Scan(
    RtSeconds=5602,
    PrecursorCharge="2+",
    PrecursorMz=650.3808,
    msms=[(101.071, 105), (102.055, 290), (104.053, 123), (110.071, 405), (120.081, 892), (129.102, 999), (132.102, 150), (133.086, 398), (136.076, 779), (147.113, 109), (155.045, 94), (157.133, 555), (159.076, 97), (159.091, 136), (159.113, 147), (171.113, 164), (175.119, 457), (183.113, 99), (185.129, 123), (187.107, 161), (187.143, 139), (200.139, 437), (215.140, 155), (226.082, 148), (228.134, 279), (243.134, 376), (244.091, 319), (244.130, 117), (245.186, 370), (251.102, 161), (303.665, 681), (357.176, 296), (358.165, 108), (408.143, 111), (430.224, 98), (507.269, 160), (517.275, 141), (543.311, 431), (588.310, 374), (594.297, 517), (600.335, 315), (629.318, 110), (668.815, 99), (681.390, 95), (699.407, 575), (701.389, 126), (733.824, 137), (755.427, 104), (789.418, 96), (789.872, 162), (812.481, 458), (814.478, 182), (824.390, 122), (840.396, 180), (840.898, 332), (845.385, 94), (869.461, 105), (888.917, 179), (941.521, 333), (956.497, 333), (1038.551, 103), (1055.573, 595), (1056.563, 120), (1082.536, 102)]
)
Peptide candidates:
#1 VSDKIGVIENLL (99%)
Calculated mass: 1298.7446 Da
Precursor mass error: +1.9 ppm
Matched intensity: 26%
Backbone bonds with an ion: 9 of 11
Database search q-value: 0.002
Protein: Phosphoglycerate kinase (pgk, Q8DVV2)
Protein's organism: Streptococcus mutans
Identified fragments: 102.055 Imm-E, 132.102 y1, 159.113 a2, 187.107 b2, 245.186 y2, 357.176 int. IEN, 430.224 b4, 543.311 b5, 600.335 b6, 681.390 b7-H2O, 699.407 b7, 812.481 b8, 941.521 b9, 1038.551 b10-NH3, 1055.573 b10

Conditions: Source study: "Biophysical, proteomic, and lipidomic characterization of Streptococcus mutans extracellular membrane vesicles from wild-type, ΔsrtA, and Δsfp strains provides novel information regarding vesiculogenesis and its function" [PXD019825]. The sample was prepared from Streptococcus mutans serotype C. Experimental condition: material: cytoplasmic membrane; medium: Terleckyj defined medium; genotype: wild type. Protease for the digest: trypsin. Acquisition was done on Q Exactive HF.